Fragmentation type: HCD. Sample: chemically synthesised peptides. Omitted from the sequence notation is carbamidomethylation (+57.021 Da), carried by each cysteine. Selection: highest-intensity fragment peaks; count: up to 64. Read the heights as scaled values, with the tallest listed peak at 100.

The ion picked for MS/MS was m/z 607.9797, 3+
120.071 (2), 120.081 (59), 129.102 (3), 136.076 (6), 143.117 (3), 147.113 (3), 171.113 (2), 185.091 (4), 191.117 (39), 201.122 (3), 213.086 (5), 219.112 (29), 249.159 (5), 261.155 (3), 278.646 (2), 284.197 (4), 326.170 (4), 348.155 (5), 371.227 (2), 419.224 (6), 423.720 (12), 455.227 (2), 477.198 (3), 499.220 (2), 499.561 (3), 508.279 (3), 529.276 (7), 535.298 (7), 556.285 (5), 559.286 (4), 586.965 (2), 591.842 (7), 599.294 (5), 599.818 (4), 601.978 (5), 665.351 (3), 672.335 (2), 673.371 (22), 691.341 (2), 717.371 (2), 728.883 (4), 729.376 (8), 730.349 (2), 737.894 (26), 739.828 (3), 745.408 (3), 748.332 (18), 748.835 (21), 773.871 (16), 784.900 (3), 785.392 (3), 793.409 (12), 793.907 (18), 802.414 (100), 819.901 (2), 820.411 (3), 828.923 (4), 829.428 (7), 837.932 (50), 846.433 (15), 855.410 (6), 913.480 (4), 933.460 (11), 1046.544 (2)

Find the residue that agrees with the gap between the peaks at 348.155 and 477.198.
gap=129.043; residue=glutamate (E); residue mass=129.043

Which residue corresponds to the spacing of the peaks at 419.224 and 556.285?
Taking the difference yields 137.061, in agreement with histidine (H), residue mass 137.059.

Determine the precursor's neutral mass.
The calculation (m/z − 1.00728) × 3 returns 1820.917 Da.

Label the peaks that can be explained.
y1+ +K 147.11
y2+ +N 261.16
y4+ +SA 419.22
y5+ +H 556.29
y5++ 278.65
y8+ +PFL 913.48
y9++ +R 535.30
y10++ +L 591.84
y11++ +Y 673.37
y12++ +E 737.89
y13++ +E 802.41
y14++ +A 837.93
b2+ +FA 219.11
b3+ +E 348.16
b4+ +E 477.20
b7++ +YLR 455.23
y1-H2O+ 129.10
y12-H2O++ 728.88
y12-NH3++ 729.38
y13-H2O++ 793.41
y13-NH3++ 793.91
y14-H2O++ 828.92
a2+ 191.12
parent-H2O+++ 601.98
F immonium 120.08
Y immonium 136.08
y14-H2O++ isotope 829.43

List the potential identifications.
* FAEEYLRPFLHSANK (confidence 0.99)

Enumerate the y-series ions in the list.
y1, y2, y4, y5, y8, y9, y10, y11, y12, y13 and y14.

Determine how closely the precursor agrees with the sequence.
Expected m/z 607.9809; deviation -2.0 ppm.